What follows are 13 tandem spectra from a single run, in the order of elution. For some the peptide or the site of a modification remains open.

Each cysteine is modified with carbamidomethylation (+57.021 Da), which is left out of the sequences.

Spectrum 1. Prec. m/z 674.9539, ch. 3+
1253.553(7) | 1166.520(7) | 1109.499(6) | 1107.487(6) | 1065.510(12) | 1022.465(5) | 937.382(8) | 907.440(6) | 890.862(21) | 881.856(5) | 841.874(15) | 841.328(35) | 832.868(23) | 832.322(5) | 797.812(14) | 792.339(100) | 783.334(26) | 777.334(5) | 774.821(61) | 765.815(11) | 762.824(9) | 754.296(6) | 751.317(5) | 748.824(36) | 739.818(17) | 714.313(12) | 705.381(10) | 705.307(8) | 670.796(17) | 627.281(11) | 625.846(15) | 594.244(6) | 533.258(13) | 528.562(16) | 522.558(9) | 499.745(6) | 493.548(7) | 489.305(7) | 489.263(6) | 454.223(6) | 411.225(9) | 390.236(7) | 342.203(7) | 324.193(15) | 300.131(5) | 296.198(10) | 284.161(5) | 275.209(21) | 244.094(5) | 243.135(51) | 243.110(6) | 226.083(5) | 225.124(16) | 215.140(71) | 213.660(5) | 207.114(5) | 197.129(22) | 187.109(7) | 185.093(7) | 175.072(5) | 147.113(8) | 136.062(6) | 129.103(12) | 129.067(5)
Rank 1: ELVSSS[Phospho]SSGSDSDSEVDKK
Probability: 0.90
Calculated monoisotopic mass: 2021.8314 Da
What each peak is: y1-H2O (129.103); y1 (147.113); internal-SS (175.072); y3-NH3^2+ (187.109); a2 (215.140); b2-H2O (225.124); b2 (243.135); y2 (275.209); b3-H2O (324.193); b3 (342.203); y3 (390.236); b4-H2O (411.225); y8^2+ (454.223); y4 (489.305); y17^3+ (594.244); y12^2+ (627.281); y13^2+ (670.796); y14-H3PO4^2+ (705.307); y6 (705.381); y15-H3PO4^2+ (748.824); y14^2+ (754.296); y16-H3PO4^2+ (792.339); y15^2+ (797.812); y16-H2O^2+ (832.322); y16^2+ (841.328); y17-H3PO4^2+ (841.874); y17-H2O^2+ (881.856); y17^2+ (890.862); y8 (907.440); y9 (1022.465); y10 (1109.499); y11 (1166.520); y12 (1253.553)

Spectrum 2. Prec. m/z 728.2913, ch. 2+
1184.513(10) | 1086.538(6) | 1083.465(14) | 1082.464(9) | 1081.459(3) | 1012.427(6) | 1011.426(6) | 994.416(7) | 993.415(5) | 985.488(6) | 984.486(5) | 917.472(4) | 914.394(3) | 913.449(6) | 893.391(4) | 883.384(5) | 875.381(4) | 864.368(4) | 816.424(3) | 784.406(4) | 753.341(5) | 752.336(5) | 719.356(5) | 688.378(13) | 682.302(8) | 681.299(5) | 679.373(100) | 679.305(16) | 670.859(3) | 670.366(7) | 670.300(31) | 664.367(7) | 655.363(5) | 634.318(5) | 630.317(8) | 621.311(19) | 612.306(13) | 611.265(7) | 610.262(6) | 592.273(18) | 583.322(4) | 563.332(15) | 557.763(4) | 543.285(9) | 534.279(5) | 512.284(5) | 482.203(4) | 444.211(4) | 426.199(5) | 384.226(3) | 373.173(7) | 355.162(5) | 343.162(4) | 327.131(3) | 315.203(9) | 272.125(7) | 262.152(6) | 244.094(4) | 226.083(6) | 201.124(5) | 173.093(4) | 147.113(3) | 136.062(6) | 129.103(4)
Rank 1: SSS[Phospho]VTS[Phospho]IDKESR
Probability: 0.70
Other possibilities: S[Phospho]SSVTS[Phospho]IDKESR, probability 0.15
The peaks do not settle the modification site.
What each peak is (top candidate): b3-H3PO4 (244.094); y2 (262.152); b4-H3PO4 (343.162); b5-H3PO4 (444.211); y9^2+ (557.763); y10-H3PO4^2+ (592.273); y5 (634.318); precursor-H3PO4^2+ (679.305); y7-H3PO4 (816.424); y7 (914.394); y8-H3PO4 (917.472)

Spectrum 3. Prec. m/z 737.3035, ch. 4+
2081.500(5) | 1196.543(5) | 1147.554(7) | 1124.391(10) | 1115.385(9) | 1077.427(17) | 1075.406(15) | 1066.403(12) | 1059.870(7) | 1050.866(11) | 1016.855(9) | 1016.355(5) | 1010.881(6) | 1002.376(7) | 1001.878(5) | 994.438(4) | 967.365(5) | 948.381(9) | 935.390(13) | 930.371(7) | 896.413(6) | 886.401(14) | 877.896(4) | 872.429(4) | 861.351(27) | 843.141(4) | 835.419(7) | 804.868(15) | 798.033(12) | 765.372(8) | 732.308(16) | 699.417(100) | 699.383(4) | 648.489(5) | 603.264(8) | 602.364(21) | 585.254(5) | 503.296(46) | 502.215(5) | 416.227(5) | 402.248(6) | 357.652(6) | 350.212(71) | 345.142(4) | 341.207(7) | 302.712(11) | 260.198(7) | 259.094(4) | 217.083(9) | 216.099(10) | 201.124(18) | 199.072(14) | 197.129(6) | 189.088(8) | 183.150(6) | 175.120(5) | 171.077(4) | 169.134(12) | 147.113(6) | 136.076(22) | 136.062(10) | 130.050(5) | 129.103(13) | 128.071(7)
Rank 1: KDEETEESEYDS[Phospho]EHENSEPVTNIR
Probability: 0.98
Calculated monoisotopic mass: 2945.1724 Da
What each peak is: Y immonium (136.076); internal-PV-CO (169.134); y1 (175.120); internal-ES-CO (189.088); internal-PV (197.129); internal-ES-H2O (199.072); internal-VT (201.124); internal-TN (216.099); internal-ES (217.083); internal-EE (259.094); y6-H2O^2+ (341.207); y6^2+ (350.212); b6-H2O^2+ (357.652); y3 (402.248); b4 (502.215); y4 (503.296); b5-H2O (585.254); y5 (602.364); b5 (603.264); y6 (699.417); b6 (732.308); y14-H3PO4^2+ (804.868); b7 (861.351); y15-H3PO4^2+ (886.401); b8-H2O (930.371); y15^2+ (935.390); b8 (948.381); b16-H3PO4^2+ (967.365); y17-H3PO4^2+ (994.438); b17-H3PO4^2+ (1010.881); b16^2+ (1016.355); b16^2+ M+1 (1016.855); b17-H2O^2+ (1050.866); b17^2+ (1059.870); b18-H3PO4^2+ (1075.406); b9 (1077.427); b18-H2O^2+ (1115.385); b18^2+ (1124.391)

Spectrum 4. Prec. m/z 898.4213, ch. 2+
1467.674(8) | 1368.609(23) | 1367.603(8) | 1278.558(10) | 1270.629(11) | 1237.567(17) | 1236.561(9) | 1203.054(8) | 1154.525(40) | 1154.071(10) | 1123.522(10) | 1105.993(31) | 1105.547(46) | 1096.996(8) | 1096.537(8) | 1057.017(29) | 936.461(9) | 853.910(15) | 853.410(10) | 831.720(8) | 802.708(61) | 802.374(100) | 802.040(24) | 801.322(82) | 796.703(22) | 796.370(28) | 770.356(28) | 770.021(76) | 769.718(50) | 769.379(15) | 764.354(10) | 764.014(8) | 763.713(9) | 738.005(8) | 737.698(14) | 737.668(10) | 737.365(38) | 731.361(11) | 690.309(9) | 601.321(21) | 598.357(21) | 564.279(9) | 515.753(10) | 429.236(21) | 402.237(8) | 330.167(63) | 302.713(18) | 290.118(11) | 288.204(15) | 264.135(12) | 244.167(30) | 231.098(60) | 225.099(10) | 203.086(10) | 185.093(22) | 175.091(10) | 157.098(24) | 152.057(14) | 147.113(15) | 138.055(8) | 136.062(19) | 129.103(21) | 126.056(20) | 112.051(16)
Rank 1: TEVVMNSQQT[Phospho]PVGTPK
Probability: 0.90
Other possibilities: TEVVMNS[Phospho]QQTPVGTPK, probability 0.10
The peaks do not settle the modification site.
Calculated monoisotopic mass: 1794.8223 Da
What each peak is (top candidate): y1-H2O (129.103); y1 (147.113); b2 (231.098); y2 (244.167); b3 (330.167); y4 (402.237); b4 (429.236); y6 (598.357); y11 (1236.561); y12 (1367.603)

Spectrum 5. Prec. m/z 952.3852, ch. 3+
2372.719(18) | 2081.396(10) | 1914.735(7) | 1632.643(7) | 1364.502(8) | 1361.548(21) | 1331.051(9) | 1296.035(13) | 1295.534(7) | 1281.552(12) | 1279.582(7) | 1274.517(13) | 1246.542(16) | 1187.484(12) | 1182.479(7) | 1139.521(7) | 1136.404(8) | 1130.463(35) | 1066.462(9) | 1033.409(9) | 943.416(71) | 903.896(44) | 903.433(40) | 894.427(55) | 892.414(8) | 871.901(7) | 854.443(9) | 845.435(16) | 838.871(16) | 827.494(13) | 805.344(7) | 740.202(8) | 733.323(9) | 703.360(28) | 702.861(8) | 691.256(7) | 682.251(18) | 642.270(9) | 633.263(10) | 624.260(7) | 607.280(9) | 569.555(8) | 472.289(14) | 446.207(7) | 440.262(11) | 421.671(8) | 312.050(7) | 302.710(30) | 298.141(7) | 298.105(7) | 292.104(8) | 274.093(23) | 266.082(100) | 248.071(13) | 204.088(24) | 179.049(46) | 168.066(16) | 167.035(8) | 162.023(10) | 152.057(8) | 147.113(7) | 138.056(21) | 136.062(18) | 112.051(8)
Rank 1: S[Phospho]RTLS[Phospho]QSSESGTLSSGPPGHTM[Oxidation]EVSC
Probability: 0.25
Other possibilities: S[Phospho]RTLSQS[Phospho]SESGTLSSGPPGHTM[Oxidation]EVSC, probability 0.15; SRT[Phospho]LS[Phospho]QSSESGTLSSGPPGHTM[Oxidation]EVSC, probability 0.10; S[Phospho]RTLSQSS[Phospho]ESGTLSSGPPGHTM[Oxidation]EVSC, probability 0.10
The peaks do not settle the modification site.
What each peak is (top candidate): y1 (179.049); y2-H2O (248.071); y2 (266.082); b4-H3PO4 (440.262); b12-H3PO4^2+ (642.270); b12-H2O^2+ (682.251); b12^2+ (691.256); y9 (1033.409); y10-CH4SO (1066.462); y10 (1130.463); b9 (1136.404); b11-H3PO4 (1182.479); y11 (1187.484); b24-H3PO4^2+ (1246.542); y12 (1274.517); b24^2+ (1295.534); b24^2+ M+1 (1296.035); y13 (1361.548)

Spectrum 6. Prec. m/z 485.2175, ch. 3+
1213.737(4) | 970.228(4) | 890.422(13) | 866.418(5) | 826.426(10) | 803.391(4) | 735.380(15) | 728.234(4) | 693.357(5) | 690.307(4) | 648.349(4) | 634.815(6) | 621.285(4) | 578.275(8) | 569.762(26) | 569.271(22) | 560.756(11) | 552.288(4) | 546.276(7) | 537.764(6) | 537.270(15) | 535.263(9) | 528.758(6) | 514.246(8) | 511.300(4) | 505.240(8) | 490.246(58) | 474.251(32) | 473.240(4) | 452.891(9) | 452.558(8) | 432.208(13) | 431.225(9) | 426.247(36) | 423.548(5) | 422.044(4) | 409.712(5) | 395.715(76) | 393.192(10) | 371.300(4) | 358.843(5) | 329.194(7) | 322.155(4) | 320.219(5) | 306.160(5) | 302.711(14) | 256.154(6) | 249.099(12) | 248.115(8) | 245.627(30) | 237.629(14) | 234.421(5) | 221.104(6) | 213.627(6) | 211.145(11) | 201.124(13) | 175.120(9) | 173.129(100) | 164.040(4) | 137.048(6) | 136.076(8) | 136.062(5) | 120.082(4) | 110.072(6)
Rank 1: SIQHSIS[Phospho]MPAM[Oxidation]R
Probability: 0.85
Other possibilities: SIQHS[Phospho]ISMPAM[Oxidation]R, probability 0.15
The peaks do not settle the modification site.
Calculated monoisotopic mass: 1452.6255 Da
What each peak is (top candidate): H immonium (110.072); a2 (173.129); y1 (175.120); b2 (201.124); y4-CH4SO^2+ (213.627); y4^2+ (245.627); y2 (322.155); y3-CH4SO (329.194); y3 (393.192); y4-CH4SO (426.247); precursor-H3PO4^3+ (452.558); precursor-H3PO4^3+ M+1 (452.891); y4 (490.246); y9-H3PO4^2+ (514.246); b5-H2O (535.263); y10-H3PO4^2+ (578.275); y5 (621.285); y11-H3PO4^2+ (634.815); b6-H2O (648.349); y6-H3PO4 (690.307); b7-H3PO4 (735.380); y7-H3PO4 (803.391); b8-H3PO4 (866.418); y8-H3PO4 (890.422)

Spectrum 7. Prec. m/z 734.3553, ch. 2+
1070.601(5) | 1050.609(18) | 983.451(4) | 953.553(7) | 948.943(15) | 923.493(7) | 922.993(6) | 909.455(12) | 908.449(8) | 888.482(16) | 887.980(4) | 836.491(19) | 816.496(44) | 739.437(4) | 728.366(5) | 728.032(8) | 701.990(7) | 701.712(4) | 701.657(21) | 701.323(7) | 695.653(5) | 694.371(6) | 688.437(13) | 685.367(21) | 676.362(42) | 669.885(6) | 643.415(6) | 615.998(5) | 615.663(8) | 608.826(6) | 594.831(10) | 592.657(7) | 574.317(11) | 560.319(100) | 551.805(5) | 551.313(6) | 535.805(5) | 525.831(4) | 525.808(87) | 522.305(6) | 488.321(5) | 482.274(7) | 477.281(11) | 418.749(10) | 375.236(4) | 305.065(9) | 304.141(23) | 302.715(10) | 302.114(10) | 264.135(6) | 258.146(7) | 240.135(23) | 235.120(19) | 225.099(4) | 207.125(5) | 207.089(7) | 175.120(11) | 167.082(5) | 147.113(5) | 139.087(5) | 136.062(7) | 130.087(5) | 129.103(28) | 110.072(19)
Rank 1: YSS[Phospho]PHQSLLSIR
Probability: 0.98
Calculated monoisotopic mass: 1466.6919 Da
What each peak is: H immonium (110.072); y1 (175.120); internal-PH-CO (207.125); internal-PH (235.120); y3 (375.236); y8^2+ (477.281); y4 (488.321); y9^2+ (525.808); y10-H3PO4^2+ (560.319); precursor-H3PO4^2+ (685.367); y6 (688.437); y7 (816.496); y8 (953.553); y9 (1050.609)

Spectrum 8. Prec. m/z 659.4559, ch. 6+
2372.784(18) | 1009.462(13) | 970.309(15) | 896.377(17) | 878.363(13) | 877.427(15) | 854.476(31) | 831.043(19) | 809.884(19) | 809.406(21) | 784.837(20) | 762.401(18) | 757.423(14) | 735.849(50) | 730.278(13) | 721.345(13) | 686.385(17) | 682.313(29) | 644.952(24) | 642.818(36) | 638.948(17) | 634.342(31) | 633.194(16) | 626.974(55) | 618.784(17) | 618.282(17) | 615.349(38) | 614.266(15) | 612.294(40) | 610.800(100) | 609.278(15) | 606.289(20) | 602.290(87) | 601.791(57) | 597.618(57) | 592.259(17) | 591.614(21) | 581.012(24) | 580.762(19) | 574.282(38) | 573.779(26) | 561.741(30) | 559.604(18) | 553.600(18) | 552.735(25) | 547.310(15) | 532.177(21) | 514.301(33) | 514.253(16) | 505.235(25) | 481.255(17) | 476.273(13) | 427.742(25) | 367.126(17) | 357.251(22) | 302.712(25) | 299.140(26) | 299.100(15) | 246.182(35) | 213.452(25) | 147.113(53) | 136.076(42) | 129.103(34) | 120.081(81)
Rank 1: EKEDAHADPEIQPMKEDDGTFGEYS[Phospho]DAEDHKPLK
Probability: 0.50
Other possibilities: EKEDAHADPEIQPMKEDDGTFGEY[Phospho]SDAEDHKPLK, probability 0.10
The peaks do not settle the modification site.
What each peak is (top candidate): F immonium (120.081); y1-H2O (129.103); Y immonium (136.076); y1 (147.113); y3 (357.251); b10-H2O^2+ (552.735); b10^2+ (561.741); b11-H2O^2+ (609.278); b11^2+ (618.282); b11^2+ M+1 (618.784); y11-H3PO4^2+ (642.818); b12^2+ (682.313); y13-H3PO4^2+ (735.849); y13^2+ (784.837); b8-H2O (878.363); b8 (896.377)

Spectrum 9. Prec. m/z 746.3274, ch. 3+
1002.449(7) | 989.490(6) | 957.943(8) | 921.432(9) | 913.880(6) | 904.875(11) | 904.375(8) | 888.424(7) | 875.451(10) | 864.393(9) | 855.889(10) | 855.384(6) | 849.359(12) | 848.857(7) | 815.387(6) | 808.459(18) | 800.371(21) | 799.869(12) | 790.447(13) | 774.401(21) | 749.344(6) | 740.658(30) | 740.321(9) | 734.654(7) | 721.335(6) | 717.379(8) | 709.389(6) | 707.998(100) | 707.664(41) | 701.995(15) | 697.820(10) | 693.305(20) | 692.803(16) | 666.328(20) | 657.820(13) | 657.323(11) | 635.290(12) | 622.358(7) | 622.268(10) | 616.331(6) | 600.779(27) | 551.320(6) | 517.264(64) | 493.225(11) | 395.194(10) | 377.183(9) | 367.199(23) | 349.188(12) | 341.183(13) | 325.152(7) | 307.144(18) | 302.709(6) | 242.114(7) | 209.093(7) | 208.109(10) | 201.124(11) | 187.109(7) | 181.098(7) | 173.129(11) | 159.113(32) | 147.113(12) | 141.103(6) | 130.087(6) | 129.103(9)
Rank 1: QPSVETLDS[Phospho]PTGSHVEWCK
Probability: 0.98
Calculated monoisotopic mass: 2235.9508 Da
What each peak is: y1-H2O (129.103); y1-NH3 (130.087); y1 (147.113); b2-H2O (208.109); b2-NH3 (209.093); y2 (307.144); b4-NH3 (395.194); y3 (493.225); y10^2+ (600.779); y4 (622.268); y11-H3PO4^2+ (635.290); y12-H3PO4^2+ (692.803); y12-H3PO4^2+ M+1 (693.305); y5 (721.335); precursor-H2O^3+ (740.321); precursor-NH3^3+ (740.658); y13-H3PO4^2+ (749.344); y14-H3PO4^2+ (799.869); y14-H3PO4^2+ M+1 (800.371); y14^2+ (848.857); y14^2+ M+1 (849.359); y15-H3PO4^2+ (864.393); y15-H2O^2+ (904.375); y15-NH3^2+ (904.875); y8 (1002.449)

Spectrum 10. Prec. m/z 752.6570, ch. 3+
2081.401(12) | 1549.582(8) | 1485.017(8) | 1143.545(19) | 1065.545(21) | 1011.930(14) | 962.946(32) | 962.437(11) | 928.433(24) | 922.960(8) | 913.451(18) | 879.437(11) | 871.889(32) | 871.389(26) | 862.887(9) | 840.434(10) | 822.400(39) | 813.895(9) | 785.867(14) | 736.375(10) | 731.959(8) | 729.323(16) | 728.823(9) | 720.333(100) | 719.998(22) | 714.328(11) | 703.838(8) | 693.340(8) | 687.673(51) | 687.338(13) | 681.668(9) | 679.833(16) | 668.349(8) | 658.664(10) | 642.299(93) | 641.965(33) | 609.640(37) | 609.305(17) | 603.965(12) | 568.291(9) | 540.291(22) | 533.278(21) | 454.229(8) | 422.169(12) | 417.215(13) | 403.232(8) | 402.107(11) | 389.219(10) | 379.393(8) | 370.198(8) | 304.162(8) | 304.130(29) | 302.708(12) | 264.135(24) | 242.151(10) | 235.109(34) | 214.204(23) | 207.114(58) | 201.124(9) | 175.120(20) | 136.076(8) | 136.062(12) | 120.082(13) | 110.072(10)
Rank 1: SFS[Phospho]LGDLSHS[Phospho]PQTAQHVER
Probability: 0.65
Other possibilities: SFS[Phospho]LGDLS[Phospho]HSPQTAQHVER, probability 0.30
The peaks do not settle the modification site.
What each peak is (top candidate): H immonium (110.072); F immonium (120.082); y1 (175.120); a2 (207.114); b2 (235.109); b3-H3PO4 (304.130); y2 (304.162); y6^2+ (370.198); b3 (402.107); y3 (403.232); b4-H3PO4 (417.215); y9^2+ (533.278); y4 (540.291); y5 (668.349); y12-H3PO4^2+ (679.833); precursor-H3PO4^3+ (719.998); y12^2+ (728.823); y12^2+ M+1 (729.323); y13-H3PO4^2+ (736.375); y15-H3PO4^2+ (822.400); y7 (840.434); y15^2+ (871.389); y15^2+ M+1 (871.889); y17-H3PO4^2+ (962.437); y9 (1065.545)

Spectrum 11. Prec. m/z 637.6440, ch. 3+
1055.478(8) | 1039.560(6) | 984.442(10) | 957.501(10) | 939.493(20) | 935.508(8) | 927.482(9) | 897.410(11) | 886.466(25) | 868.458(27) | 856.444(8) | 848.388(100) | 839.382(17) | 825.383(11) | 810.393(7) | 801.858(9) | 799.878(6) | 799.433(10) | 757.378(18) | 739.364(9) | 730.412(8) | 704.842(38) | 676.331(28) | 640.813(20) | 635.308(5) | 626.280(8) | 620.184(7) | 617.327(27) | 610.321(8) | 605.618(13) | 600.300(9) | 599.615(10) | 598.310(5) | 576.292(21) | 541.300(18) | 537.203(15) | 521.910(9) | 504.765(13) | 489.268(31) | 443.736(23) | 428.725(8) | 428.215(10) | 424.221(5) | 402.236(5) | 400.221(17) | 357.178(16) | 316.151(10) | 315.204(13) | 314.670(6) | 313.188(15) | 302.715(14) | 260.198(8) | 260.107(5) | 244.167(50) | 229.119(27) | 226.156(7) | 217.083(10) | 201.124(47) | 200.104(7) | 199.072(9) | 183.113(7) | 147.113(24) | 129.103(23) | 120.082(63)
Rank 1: VEQALSEVASS[Phospho]LQSSAPK
Probability: 0.99
Calculated monoisotopic mass: 1909.9034 Da
What each peak is: y1-H2O (129.103); y1 (147.113); internal-SE-H2O (199.072); internal-QA (200.104); a2 (201.124); internal-SE (217.083); y2-H2O (226.156); b2 (229.119); y2 (244.167); internal-QAL (313.188); y3 (315.204); internal-SEV (316.151); b3 (357.178); y8-H3PO4^2+ (400.221); y4 (402.236); b4 (428.215); y9-H3PO4^2+ (443.736); y5 (489.268); b5 (541.300); y6-NH3 (600.300); b6-H2O (610.321); y6 (617.327); y7 (730.412); b7-H2O (739.364); b7 (757.378); y8-H3PO4 (799.433); b8 (856.444); y9-H3PO4 (886.466); y8 (897.410); b9 (927.482); y10-H3PO4 (957.501); y9 (984.442); y10 (1055.478)

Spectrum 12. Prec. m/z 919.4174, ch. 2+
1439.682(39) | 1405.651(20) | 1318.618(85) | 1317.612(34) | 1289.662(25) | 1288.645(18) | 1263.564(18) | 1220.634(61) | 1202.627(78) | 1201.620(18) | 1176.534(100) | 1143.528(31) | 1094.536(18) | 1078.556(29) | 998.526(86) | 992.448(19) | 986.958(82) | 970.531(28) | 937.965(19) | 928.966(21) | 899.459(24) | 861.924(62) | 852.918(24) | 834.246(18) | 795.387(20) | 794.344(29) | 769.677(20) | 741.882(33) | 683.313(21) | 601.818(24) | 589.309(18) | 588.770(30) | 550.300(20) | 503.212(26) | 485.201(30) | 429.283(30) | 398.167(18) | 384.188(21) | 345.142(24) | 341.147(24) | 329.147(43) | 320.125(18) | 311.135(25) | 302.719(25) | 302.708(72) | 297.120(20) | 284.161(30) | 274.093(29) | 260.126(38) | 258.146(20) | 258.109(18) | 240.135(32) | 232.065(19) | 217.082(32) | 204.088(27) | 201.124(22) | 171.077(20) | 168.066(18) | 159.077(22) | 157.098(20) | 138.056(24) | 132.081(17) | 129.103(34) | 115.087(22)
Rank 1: SATSSSPGS[Phospho]PLHSLETSL
Probability: 0.45
Other possibilities: SATSSSPGSPLHS[Phospho]LETSL, probability 0.05
The peaks do not settle the modification site.
What each peak is (top candidate): b2 (159.077); y2-H2O (201.124); b3 (260.126); b4-H2O (329.147); b6-H2O (503.212); y12 (1317.612)

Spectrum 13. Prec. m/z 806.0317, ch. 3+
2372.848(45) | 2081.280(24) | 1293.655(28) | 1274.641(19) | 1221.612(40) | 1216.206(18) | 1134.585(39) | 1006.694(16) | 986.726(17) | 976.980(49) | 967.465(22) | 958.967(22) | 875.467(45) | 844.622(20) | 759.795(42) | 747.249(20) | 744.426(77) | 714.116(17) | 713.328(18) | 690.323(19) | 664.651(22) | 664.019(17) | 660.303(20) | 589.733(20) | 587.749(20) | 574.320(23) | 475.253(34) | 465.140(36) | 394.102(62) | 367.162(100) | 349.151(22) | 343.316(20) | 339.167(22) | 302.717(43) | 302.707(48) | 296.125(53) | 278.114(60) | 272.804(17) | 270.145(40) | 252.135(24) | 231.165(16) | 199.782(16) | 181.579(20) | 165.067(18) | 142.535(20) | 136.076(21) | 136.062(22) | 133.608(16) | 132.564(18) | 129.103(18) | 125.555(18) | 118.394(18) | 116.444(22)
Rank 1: [Gln->pyro-Glu]-QT[Phospho]TAPATMSTAASGTTMGLVEQAK
Probability: 0.75
Other possibilities: [Gln->pyro-Glu]-QTT[Phospho]APATMSTAASGTTMGLVEQAK, probability 0.10
The peaks do not settle the modification site.
What each peak is (top candidate): y1-H2O (129.103); internal-TAP-H2O (252.135); internal-TAP (270.145); b3-H3PO4 (296.125); b4-H3PO4 (367.162); b3 (394.102); b4 (465.140); y4 (475.253); y5 (574.320); y7 (744.426); y8 (875.467); y20-H2O^2+ (967.465); y11 (1134.585); y12 (1221.612); y13-H2O (1274.641)

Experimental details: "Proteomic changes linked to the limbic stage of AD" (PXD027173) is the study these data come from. The analysed material came from Homo sapiens. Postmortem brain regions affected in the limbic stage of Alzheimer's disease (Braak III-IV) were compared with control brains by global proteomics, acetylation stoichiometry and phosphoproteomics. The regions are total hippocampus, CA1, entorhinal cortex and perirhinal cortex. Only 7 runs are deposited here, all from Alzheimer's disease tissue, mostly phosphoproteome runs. Experimental condition: material: brain tissue, perirhinal cortex; clinical group: Alzheimer's disease (Braak stage III-IV); extract: Fe(III)-IMAC phosphopeptide enrichment. Protease for the digest: trypsin. Spectra were acquired by HCD fragmentation; the instrument was Q Exactive HF.